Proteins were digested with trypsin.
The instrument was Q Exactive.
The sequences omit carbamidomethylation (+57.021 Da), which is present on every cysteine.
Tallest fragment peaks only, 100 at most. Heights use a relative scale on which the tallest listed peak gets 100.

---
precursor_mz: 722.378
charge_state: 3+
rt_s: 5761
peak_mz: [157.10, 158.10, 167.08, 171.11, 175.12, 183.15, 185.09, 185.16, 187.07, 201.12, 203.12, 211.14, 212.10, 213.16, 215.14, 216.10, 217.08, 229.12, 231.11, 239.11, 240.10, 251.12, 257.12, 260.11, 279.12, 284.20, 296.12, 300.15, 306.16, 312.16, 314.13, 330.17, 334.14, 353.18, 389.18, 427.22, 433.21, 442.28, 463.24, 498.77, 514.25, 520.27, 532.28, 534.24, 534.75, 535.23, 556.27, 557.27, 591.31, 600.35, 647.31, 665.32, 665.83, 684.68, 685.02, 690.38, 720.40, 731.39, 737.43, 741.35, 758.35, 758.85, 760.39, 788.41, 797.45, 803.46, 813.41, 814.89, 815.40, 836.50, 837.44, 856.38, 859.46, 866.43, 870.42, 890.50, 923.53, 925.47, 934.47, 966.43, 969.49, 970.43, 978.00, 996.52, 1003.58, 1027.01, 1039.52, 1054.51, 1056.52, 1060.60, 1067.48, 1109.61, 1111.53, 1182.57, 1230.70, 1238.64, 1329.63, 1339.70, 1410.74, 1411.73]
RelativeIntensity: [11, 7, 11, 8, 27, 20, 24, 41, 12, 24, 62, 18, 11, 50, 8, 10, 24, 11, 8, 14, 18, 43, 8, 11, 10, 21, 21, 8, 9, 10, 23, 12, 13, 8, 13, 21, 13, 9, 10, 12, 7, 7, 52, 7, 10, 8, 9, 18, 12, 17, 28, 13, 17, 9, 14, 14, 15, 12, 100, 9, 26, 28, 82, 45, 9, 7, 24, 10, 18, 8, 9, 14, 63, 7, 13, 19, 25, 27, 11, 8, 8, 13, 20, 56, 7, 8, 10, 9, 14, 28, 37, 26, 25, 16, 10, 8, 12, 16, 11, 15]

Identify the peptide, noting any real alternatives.
IPSELSQATELHVLDVSGNR, probability 99%

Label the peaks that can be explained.
y1 +R at 175.12, y4 +SGN at 433.21, y5 +V at 532.28, y6 +D at 647.31, y7 +L at 760.39, y8 +V at 859.46, y9 +H at 996.52, y9^2 at 498.77, y10 +L at 1109.61, y11 +E at 1238.64, y12 +T at 1339.70, y13 +A at 1410.74, y15^2 +SQ at 813.41, y18^2 +SEL at 978.00, y19^3 +P at 684.68, b2 +IP at 211.14, b4 +SE at 427.22, b10 at 1056.52, y17-H2O^2 at 925.47, y18-NH3^2 at 969.49, a2 at 183.15, internal PSE-H2O at 296.12, internal SEL-H2O at 312.16, internal PSE at 314.13, internal SEL at 330.17, internal PSELS at 514.25, y19^3 13C at 685.02, y13 13C at 1411.73
Probable second peptide in the scan: VLYPNDNFFEGK, charge 2, m/z 721.85; its peaks: b2 at 213.16, y6 at 741.35, y7 at 856.38, y8 at 970.43, y9 at 1067.48